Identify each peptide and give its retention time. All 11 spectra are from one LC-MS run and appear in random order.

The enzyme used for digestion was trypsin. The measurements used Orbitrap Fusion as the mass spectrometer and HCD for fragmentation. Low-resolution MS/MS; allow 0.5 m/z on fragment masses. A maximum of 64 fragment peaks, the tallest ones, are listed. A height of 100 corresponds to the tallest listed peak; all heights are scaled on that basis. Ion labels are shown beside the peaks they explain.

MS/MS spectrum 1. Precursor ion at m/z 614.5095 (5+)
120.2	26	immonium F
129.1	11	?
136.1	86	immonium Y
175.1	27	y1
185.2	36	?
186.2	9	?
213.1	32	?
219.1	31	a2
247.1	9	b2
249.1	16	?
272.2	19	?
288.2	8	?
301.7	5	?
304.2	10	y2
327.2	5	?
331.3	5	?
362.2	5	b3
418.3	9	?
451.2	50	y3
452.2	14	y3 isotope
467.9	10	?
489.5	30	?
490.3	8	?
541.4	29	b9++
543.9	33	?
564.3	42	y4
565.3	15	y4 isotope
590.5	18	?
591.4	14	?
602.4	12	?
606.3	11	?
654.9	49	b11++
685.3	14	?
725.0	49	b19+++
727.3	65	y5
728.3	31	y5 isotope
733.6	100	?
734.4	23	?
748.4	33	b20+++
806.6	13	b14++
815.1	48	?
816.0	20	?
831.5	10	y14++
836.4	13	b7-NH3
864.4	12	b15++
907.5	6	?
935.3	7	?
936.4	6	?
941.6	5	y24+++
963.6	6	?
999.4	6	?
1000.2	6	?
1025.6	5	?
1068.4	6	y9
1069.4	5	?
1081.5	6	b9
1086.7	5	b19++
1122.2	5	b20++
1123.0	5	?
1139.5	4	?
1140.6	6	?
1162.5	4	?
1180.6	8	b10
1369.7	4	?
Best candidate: FVDTPRHVEVQVFGDHHGNAVYLFER
Reliability: firm
tR = 52.8 min

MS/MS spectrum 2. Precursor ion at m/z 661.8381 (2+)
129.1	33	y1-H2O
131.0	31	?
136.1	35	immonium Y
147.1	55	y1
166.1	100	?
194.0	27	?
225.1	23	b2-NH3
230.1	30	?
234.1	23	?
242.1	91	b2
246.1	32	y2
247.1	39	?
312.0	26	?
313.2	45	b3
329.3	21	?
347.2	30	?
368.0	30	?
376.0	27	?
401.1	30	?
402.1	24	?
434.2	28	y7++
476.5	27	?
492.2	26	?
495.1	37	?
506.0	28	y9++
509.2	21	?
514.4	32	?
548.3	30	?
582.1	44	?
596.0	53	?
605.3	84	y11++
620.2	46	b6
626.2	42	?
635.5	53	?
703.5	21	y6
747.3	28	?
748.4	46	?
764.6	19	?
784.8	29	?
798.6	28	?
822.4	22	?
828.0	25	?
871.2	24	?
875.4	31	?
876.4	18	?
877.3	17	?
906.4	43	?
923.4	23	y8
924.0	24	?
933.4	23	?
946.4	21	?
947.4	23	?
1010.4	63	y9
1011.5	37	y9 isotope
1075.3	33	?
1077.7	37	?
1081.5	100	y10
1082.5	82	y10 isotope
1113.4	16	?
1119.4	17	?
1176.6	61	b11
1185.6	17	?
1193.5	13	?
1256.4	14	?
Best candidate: IQASGYGRDEVK
Reliability: firm
tR = 8.6 min

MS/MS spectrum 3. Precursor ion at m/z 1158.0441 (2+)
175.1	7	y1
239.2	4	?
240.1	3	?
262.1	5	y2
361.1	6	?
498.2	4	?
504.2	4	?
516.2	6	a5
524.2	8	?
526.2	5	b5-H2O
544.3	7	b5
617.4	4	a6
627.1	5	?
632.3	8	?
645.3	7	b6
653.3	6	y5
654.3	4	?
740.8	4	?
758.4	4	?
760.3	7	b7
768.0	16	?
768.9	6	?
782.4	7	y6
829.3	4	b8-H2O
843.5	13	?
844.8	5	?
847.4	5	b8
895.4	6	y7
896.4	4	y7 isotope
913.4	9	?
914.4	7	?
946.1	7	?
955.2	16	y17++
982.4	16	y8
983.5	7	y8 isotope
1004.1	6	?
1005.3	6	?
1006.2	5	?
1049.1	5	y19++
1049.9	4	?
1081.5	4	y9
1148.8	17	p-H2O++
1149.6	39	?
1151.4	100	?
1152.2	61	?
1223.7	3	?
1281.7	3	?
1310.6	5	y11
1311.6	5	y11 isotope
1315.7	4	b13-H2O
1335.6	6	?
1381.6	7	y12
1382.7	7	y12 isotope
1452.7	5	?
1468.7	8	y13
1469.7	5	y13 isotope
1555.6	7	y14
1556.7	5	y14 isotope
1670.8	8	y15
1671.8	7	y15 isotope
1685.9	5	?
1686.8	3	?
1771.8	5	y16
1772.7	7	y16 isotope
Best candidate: FASTHTDSSAQTVSLEDYISR
Reliability: firm
tR = 43.9 min

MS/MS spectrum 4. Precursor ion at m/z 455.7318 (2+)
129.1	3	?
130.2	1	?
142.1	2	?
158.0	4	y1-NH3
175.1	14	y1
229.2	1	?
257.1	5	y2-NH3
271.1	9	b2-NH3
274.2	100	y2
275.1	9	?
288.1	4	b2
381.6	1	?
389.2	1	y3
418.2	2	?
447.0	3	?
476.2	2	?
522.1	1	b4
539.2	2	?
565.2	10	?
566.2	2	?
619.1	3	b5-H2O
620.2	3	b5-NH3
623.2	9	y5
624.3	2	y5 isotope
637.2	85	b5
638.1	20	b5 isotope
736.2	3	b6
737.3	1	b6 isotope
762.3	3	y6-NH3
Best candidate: MRFSDVR
Reliability: firm
tR = 10.2 min

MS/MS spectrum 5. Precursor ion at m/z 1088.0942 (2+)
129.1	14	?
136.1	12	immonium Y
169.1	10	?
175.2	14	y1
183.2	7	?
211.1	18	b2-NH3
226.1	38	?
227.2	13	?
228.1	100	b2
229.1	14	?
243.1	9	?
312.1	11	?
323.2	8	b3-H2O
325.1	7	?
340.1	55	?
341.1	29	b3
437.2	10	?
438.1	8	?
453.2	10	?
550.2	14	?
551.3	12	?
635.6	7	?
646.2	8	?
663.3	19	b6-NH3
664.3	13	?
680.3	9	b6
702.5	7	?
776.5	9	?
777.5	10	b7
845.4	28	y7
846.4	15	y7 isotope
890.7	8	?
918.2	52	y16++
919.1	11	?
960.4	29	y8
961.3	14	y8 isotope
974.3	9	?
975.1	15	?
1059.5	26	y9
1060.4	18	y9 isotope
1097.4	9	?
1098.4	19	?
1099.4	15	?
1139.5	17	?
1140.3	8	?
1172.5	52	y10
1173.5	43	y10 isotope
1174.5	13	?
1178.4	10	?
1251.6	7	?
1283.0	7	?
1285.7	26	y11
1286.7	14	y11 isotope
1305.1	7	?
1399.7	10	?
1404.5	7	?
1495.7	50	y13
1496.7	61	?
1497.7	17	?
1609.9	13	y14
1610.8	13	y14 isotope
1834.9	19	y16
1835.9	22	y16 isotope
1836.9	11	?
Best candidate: VQIPQNPLILVDGSSYLYR
Reliability: firm
tR = 97.9 min

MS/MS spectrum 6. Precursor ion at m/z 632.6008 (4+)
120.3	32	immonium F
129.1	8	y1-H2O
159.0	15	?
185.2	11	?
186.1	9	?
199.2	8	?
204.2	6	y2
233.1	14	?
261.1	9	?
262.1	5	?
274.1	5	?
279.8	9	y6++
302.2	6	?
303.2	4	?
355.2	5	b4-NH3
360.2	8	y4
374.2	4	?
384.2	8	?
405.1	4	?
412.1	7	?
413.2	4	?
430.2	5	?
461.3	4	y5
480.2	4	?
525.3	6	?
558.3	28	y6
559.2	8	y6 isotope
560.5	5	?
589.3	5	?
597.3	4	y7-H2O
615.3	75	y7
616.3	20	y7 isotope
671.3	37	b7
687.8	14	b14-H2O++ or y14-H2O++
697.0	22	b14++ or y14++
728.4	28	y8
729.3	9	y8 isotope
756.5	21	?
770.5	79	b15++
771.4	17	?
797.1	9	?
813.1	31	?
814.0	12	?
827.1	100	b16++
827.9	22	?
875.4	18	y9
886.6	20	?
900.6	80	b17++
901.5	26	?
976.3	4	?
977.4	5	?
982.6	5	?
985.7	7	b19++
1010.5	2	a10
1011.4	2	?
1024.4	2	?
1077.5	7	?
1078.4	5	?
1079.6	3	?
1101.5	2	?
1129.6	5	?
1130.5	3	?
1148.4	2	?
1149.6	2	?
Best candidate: SRAGLADPNRPIGSFLFLGPTGVGK
Reliability: firm
tR = 67.3 min

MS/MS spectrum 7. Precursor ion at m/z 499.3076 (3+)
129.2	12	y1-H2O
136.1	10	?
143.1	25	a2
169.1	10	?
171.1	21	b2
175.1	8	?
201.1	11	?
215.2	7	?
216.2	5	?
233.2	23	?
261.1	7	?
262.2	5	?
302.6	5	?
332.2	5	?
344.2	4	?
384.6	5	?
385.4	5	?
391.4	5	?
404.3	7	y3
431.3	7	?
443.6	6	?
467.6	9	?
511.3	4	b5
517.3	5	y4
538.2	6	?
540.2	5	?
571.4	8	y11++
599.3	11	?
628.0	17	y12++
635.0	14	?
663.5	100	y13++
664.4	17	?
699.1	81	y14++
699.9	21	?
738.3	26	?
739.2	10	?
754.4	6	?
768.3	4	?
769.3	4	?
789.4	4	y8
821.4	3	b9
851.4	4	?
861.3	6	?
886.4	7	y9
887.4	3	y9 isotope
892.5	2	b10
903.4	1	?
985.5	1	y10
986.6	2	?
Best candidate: VAALRVPGGASLTRK
Reliability: firm
tR = 21.5 min

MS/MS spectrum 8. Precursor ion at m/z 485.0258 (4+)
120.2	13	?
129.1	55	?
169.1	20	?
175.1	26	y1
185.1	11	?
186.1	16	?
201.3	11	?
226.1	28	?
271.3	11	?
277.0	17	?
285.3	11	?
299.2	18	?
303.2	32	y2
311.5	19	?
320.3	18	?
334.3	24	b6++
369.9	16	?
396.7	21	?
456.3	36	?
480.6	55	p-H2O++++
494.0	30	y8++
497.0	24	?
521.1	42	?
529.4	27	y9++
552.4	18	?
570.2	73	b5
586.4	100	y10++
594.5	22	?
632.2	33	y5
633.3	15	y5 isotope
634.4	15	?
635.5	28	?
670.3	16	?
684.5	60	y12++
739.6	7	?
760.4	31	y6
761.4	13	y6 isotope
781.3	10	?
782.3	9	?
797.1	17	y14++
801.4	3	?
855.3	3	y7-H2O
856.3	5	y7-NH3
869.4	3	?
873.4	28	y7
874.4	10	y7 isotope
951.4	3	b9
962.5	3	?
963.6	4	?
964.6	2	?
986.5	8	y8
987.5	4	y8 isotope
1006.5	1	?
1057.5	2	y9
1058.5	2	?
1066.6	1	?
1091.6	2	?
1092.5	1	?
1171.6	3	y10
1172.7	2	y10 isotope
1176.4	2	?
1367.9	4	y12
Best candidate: TDKPQPVNALLKEAEKR
Reliability: firm
tR = 27.7 min

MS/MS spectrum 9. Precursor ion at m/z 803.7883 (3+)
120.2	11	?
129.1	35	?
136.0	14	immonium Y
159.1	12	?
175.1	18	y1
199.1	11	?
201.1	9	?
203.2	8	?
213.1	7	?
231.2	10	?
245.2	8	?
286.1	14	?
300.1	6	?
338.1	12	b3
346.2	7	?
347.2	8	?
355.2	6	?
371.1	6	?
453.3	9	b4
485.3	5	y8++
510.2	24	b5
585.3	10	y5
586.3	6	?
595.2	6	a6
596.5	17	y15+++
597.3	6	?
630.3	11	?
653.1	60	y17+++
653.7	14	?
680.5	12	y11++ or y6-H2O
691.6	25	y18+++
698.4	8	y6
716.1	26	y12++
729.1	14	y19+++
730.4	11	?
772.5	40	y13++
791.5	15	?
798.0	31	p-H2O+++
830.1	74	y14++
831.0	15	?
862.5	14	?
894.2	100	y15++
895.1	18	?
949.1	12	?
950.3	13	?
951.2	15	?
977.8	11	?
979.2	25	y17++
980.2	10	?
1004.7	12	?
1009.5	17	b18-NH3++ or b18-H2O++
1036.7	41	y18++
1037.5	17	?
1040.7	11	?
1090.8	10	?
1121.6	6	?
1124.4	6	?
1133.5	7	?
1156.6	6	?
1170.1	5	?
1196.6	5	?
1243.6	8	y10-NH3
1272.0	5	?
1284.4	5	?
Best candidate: [Gln->pyro-Glu]-QLIDGIKDLAVQYRDIPLLSR
Reliability: firm
tR = 104.8 min

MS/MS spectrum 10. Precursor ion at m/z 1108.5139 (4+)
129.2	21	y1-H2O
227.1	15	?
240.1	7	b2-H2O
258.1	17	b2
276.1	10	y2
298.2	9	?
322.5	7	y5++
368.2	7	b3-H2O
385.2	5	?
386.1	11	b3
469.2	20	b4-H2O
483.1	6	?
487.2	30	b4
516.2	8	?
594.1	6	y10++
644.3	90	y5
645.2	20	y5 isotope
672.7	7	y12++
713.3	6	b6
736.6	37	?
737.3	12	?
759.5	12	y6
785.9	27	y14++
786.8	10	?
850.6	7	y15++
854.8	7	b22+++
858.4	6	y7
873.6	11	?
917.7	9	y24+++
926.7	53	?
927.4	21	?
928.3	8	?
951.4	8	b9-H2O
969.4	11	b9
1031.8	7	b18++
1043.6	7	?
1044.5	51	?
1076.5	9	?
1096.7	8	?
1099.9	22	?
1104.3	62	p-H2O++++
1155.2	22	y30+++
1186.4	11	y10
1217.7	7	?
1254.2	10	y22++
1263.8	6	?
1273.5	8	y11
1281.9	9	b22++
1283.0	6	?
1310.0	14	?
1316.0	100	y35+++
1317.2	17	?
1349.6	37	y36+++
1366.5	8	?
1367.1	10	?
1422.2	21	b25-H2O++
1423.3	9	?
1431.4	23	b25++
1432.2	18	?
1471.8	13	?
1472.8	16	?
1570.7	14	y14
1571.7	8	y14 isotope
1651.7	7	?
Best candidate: EQKTPEGQAPEEIIMDQHEEIEAVEPEASAEQVDPRDEK
Reliability: firm
tR = 57.3 min

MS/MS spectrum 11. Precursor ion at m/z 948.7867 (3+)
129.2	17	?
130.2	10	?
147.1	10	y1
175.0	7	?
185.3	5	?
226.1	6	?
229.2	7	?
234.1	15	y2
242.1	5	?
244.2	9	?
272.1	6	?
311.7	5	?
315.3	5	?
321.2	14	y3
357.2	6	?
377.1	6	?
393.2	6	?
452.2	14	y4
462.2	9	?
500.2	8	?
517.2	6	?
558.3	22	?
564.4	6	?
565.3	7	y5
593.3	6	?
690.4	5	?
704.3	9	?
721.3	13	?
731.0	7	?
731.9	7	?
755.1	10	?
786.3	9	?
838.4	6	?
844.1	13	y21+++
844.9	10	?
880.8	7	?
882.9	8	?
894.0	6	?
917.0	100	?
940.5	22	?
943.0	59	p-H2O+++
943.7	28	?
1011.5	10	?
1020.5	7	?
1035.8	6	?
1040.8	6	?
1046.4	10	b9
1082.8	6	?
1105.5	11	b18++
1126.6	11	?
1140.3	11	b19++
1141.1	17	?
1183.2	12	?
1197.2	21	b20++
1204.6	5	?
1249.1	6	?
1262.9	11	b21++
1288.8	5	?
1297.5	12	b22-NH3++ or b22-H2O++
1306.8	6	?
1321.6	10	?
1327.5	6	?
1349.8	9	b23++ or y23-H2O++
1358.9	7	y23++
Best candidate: QADTFPDRDHFGRIFYNQAIMSSK
Reliability: firm
tR = 53.4 min